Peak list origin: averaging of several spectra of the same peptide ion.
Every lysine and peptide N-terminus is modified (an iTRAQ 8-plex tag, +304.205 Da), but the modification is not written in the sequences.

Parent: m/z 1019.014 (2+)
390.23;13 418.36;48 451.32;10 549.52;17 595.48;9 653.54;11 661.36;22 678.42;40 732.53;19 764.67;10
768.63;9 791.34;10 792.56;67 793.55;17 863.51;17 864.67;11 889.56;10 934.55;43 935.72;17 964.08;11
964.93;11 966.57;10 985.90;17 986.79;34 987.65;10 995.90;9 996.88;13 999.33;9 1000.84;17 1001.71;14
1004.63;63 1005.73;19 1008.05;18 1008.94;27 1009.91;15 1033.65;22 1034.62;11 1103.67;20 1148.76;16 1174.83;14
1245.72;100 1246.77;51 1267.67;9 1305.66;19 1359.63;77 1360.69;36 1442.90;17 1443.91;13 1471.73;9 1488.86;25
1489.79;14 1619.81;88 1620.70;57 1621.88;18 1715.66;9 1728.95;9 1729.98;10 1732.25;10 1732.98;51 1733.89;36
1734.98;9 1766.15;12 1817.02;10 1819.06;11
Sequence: IMENPDVAMAFQNPR
Confidence in the match: firm
Chemical formula: C81[13C]7H141N24[15N]O26S2 | Theoretical neutral mass: 2036.0126 Da | Matched intensity: 65% | Bonds covered: 10 of 14 | Protein's organism: Arabidopsis thaliana | Residues the ladder does not order: F11-R15
Peak annotations: 418.36 -> b1+, 549.52 -> b2+, 661.36 -> y5+, 678.42 -> b3+, 732.53 -> y6+, 792.56 -> b4+, 793.55 -> b4+ isotope, 863.51 -> y7+, 864.67 -> y7+ isotope, 889.56 -> b5+, 934.55 -> y8+, 935.72 -> y8+ isotope, 1004.63 -> b6+, 1005.73 -> b6+ isotope, 1033.65 -> y9+, 1034.62 -> y9+ isotope, 1103.67 -> b7+, 1148.76 -> y10+, 1174.83 -> b8+, 1245.72 -> y11+, 1246.77 -> y11+ isotope, 1305.66 -> b9+, 1359.63 -> y12+, 1360.69 -> y12+ isotope, 1471.73 -> y13-NH3+, 1488.86 -> y13+, 1489.79 -> y13+ isotope, 1619.81 -> y14+, 1620.70 -> y14+ isotope

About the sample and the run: Sample from Arabidopsis thaliana. Fragmentation by CID. Fragment m/z values are accurate only to about 0.5.